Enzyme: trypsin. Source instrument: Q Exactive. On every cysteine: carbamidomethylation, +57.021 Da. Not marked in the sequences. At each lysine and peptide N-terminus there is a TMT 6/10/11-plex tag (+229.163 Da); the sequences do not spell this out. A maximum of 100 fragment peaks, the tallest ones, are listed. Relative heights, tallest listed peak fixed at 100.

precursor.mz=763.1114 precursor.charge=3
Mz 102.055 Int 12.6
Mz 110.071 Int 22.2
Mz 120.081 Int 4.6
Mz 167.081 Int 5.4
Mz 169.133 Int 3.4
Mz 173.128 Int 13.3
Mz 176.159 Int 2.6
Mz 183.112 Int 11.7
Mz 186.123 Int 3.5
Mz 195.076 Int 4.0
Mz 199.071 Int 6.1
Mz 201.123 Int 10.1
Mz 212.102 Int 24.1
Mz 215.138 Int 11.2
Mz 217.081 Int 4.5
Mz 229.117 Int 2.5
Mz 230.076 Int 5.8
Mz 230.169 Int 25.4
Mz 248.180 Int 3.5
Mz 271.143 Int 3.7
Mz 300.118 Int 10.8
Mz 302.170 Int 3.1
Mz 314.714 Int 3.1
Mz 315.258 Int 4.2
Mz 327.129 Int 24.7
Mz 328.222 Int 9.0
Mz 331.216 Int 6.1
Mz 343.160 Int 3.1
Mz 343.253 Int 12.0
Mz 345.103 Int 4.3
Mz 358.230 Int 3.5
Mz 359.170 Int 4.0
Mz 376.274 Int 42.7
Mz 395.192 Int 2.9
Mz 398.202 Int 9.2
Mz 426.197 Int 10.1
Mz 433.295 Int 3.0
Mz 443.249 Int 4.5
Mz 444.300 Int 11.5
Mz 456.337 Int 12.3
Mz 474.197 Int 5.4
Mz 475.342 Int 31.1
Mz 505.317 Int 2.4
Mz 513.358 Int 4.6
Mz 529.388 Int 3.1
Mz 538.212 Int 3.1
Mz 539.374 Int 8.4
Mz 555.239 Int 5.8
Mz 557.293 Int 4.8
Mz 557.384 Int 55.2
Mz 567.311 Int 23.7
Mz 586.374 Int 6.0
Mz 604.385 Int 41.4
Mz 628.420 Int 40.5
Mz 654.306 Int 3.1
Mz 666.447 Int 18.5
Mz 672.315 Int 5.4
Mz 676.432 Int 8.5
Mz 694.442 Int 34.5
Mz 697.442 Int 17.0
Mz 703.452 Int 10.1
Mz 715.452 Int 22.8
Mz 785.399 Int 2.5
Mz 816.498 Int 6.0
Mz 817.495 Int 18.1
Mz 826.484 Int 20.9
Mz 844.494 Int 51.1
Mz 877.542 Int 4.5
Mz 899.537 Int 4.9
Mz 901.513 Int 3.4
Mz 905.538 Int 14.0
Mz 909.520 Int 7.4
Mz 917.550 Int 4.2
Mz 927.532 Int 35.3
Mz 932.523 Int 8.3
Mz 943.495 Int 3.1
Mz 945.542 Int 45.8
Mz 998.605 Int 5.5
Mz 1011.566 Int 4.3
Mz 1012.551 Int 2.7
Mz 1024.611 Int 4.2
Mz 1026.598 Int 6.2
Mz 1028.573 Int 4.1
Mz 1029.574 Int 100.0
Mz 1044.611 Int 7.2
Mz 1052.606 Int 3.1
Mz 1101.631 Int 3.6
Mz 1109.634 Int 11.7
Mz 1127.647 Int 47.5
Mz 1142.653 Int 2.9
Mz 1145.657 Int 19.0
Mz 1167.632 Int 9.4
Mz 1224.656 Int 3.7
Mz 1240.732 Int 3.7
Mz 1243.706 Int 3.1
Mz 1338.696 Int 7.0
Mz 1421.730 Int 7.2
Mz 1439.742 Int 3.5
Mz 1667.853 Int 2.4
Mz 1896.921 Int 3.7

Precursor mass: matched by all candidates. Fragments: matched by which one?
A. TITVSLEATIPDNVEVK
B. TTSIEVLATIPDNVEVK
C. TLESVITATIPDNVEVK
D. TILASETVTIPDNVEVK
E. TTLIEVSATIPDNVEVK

TILASETVTIPDNVEVK, choice D. Series b and y, matched ions: 13 for A, 12 for B, 13 for C, 18 for D and 12 for E.

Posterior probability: 0.99
Peak assignments: 102.055 (imm(E)) | 173.128 (internal TV-CO) | 183.112 (internal TV-H2O) | 199.071 (internal SE-H2O) | 201.123 (internal TV) | 215.138 (internal TI) | 217.081 (internal SE) | 229.117 (internal VE) | 230.076 (internal DN) | 230.169 (tag ion) | 302.170 (internal TVT) | 327.129 (internal PDN) | 331.216 (b1) | 343.160 (internal NVE) | 376.274 (y1) | 426.197 (internal PDNV) | 444.300 (b2) | 475.342 (y2) | 529.388 (a3) | 539.374 (b3-H2O) | 555.239 (internal PDNVE) | 557.384 (b3) | 586.374 (y3-H2O) | 604.385 (y3) | 628.420 (b4) | 654.306 (internal PDNVEV) | 697.442 (b5-H2O) | 703.452 (y4) | 715.452 (b5) | 816.498 (a6) | 817.495 (y5) | 826.484 (b6-H2O) | 844.494 (b6) | 917.550 (a7) | 927.532 (b7-H2O) | 932.523 (y6) | 945.542 (b7) | 1011.566 (y7-H2O) | 1012.551 (y7-NH3) | 1026.598 (b8-H2O) | 1029.574 (y7) | 1044.611 (b8) | 1127.647 (b9-H2O) | 1142.653 (y8) | 1145.657 (b9) | 1240.732 (b10-H2O) | 1243.706 (y9)